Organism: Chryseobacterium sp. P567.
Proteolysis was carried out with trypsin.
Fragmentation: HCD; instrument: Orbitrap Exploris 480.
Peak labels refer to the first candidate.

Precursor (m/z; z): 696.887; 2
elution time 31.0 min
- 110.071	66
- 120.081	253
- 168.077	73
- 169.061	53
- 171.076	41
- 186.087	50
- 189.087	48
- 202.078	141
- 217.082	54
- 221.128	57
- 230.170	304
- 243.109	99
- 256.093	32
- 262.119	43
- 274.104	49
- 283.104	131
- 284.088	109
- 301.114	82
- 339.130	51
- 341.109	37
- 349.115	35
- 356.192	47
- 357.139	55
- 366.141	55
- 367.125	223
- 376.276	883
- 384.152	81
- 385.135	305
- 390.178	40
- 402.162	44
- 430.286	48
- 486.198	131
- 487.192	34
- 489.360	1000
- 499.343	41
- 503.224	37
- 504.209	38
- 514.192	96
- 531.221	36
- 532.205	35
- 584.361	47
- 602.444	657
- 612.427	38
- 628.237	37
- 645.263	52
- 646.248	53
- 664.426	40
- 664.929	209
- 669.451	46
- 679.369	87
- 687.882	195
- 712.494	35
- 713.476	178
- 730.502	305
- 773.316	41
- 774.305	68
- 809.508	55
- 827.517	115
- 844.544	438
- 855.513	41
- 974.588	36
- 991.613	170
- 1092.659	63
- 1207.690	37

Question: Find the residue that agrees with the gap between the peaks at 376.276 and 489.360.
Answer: Difference 113.084, in line with leucine or isoleucine (L/I) (residue mass 113.084).

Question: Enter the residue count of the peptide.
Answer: 10 residues long.

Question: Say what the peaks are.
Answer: 376.276: y1, 489.360: y2, 602.444: y3, 730.502: y4, 844.544: y5, 991.613: y6, 1092.659: y7, 1207.690: y8, 186.087: b2, 301.114: b3, 402.162: b4, 712.494: y4-H2O, 713.476: y4-NH3, 827.517: y5-NH3, 974.588: y6-NH3, 168.077: b2-H2O, 169.061: b2-NH3, 283.104: b3-H2O, 284.088: b3-NH3, 384.152: b4-H2O, 385.135: b4-NH3, 531.221: b5-H2O, 532.205: b5-NH3, 645.263: b6-H2O, 646.248: b6-NH3, 773.316: b7-H2O, 774.305: b7-NH3, 687.882: precursor-H2O++, 189.087: DT-CO internal, 217.082: DT internal, 243.109: NQ internal, 256.093: GDT-H2O internal, 262.119: FN internal, 274.104: GDT internal, 356.192: NQL internal, 390.178: FNQ internal, 120.081: imm. F, 230.170: intact tag

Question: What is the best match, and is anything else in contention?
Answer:
#1 QGDTFNQLLK(+229.16) | 0.99

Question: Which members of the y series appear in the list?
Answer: y1, y2, y3, y4, y5, y6, y7 and y8.

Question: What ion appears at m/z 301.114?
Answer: m/z 301.114 represents b3, namely the first 3 residues (QGD), charge 1+.